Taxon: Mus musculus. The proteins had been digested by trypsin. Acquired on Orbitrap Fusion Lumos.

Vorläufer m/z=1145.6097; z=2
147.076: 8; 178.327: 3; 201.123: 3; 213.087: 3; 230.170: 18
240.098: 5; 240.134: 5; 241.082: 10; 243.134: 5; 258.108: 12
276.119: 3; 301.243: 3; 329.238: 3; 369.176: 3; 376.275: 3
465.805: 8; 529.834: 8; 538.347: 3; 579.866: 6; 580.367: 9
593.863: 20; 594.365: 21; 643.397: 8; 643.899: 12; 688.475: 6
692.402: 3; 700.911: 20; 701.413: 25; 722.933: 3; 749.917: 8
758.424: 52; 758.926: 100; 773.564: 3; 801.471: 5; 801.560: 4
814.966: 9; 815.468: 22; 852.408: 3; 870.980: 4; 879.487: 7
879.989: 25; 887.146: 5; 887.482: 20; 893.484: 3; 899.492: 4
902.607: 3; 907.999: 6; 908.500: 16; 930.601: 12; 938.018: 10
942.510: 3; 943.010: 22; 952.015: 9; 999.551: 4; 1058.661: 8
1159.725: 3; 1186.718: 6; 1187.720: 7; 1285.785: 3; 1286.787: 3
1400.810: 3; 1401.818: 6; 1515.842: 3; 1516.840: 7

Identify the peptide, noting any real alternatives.
1. (+229.16)-TK(+229.16)LEQQVDDLEGSLEQ | 99%

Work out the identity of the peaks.
147.076 → y1
230.170 → cleaved tag
258.108 → y2-H2O
276.119 → y2
688.475 → b2
692.402 → b8-NH3²⁺
700.911 → b8²⁺
701.413 → b8²⁺ 13C
749.917 → b9-NH3²⁺
758.424 → b9²⁺
773.564 → a3
801.560 → b3
814.966 → b10²⁺
870.980 → b11-NH3²⁺
879.487 → b11²⁺
899.492 → b12-NH3²⁺
902.607 → a4
907.999 → b12²⁺
930.601 → b4
942.510 → b13-H2O²⁺
999.551 → b14-NH3²⁺
1058.661 → b5
1186.718 → b6
1187.720 → b6 13C
1285.785 → b7
1286.787 → b7 13C
1400.810 → b8
1515.842 → b9